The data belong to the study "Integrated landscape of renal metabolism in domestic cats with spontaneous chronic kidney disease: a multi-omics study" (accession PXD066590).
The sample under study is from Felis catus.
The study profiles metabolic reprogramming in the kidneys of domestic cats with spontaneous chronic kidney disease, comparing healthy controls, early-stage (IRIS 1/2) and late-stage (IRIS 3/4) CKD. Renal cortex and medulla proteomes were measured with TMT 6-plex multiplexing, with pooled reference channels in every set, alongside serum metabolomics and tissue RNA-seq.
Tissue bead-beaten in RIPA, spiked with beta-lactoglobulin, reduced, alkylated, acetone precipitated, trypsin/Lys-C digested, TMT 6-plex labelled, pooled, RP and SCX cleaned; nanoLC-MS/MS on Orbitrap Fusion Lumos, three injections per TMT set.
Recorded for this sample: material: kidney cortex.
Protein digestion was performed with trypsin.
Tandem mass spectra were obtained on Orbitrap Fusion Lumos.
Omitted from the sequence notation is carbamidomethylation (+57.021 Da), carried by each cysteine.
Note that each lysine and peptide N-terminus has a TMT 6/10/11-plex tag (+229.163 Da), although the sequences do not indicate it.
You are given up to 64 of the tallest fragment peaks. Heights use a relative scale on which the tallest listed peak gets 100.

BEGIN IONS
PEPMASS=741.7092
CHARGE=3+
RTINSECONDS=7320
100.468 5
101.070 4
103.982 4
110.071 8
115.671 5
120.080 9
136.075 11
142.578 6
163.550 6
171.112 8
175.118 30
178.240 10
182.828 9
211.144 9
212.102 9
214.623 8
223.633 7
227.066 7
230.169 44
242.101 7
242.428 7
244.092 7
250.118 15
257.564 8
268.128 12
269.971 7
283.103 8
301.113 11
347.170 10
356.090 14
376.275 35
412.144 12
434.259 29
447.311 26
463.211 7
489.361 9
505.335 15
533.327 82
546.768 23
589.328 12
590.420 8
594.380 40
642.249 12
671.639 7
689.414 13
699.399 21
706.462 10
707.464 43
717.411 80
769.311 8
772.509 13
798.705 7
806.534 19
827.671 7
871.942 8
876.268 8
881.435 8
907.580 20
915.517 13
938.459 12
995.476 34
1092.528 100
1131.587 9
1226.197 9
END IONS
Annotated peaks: 175.118 y1 | 589.328 y5 | 881.435 y7 | 938.459 y8 | 995.476 y9 | 1092.528 y10 | 546.768 y10²⁺ | 434.259 b2 | 533.327 b3 | 717.411 b5 | 915.517 b7 | 1131.587 b9 | 699.399 b5-H2O | 505.335 a3 | 689.414 a5 | 212.102 int. PGG | 120.080 immonium F | 136.075 immonium Y | 230.169 cleaved tag
Match: GFVPSPTSEPGGYESLVDR (confidence 99%)
Modified residues: only the fixed ones
Chemical formula: C96[13C]4H152N23[15N]O33
Precursor error: -0.0 ppm
Intensity explained: 52%
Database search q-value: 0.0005
From protein: Valine--tRNA ligase (VARS1, A0ABI7Y7N7)
Residues: 968-986
Protein's organism: Felis catus
Observed mass: 2222.106 Da